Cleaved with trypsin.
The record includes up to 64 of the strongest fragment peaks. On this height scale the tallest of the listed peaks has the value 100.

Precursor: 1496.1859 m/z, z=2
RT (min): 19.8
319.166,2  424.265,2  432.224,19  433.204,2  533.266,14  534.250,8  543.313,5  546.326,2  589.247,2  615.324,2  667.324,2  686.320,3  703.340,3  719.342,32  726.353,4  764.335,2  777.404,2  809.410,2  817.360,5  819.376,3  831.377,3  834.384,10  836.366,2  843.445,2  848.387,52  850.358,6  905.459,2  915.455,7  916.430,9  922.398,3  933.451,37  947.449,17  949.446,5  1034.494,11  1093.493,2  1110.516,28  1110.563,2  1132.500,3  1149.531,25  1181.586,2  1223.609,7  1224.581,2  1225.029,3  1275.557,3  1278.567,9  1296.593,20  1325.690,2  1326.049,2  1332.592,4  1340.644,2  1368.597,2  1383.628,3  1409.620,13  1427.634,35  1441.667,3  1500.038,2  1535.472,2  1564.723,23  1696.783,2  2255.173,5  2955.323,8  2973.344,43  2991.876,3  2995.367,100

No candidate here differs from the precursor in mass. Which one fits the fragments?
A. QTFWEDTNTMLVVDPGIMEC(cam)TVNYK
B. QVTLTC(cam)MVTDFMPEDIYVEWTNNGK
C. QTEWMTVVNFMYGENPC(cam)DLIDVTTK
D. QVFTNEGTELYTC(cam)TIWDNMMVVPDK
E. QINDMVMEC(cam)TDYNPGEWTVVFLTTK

Option B. Matching b and y ions: 0 for A, 18 for B, 0 for C, 3 for D and 0 for E.

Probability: 99%
Identified fragments:
432.224 y4
533.266 y5 +T
719.342 y6 +W
848.387 y7 +E
947.449 y8 +V
1110.516 y9 +Y
1223.609 y10 +I
1564.723 y13 +PED
1225.029 y20++
1275.557 y21++ +T
543.313 b5
703.340 b6 +C(cam)
834.384 b7 +M
933.451 b8 +V
1034.494 b9 +T
1149.531 b10 +D
1296.593 b11 +F
1427.634 b12 +M
1093.493 y9-NH3
686.320 b6-NH3
817.360 b7-NH3
916.430 b8-NH3
1132.500 b10-NH3
1278.567 b11-H2O
1409.620 b12-H2O
905.459 a8